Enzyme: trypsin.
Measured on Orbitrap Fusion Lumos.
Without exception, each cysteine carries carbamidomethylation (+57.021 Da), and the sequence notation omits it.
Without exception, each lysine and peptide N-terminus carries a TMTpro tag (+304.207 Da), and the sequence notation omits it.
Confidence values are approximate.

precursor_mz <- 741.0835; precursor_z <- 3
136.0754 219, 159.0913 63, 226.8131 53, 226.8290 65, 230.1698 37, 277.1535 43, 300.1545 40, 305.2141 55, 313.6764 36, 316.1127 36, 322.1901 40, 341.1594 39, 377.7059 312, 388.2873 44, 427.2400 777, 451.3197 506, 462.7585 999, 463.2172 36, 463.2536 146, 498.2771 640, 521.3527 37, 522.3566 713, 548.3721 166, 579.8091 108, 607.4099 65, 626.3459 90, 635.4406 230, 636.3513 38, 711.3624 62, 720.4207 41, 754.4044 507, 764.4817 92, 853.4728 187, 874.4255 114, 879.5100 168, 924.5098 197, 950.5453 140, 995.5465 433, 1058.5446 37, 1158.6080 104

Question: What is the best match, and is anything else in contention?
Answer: ASYQVAAYLADEIAK
Estimated confidence: near certain, 99%
Alternative assignments: nothing close

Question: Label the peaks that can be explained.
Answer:
451.3197,y(1)
522.3566,y(2)
635.4406,y(3)
764.4817,y(4)
879.5100,y(5)
950.5453,y(6)
626.3459,b(3)
754.4044,b(4)
853.4728,b(5)
924.5098,b(6)
995.5465,b(7)
1158.6080,b(8)
277.1535,int YL
300.1545,int LAD
316.1127,int ADE
463.2172,int YLAD
136.0754,imm. Y
305.2141,tag ion

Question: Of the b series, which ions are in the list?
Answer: b3, b4, b5, b6, b7 and b8.

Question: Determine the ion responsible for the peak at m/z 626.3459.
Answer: The annotation at m/z 626.3459 is b(3), which stands for the first 3 residues (ASY), charge 1+.

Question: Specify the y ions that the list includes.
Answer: y1, y2, y3, y4, y5 and y6.

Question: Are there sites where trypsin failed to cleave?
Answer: None were missed.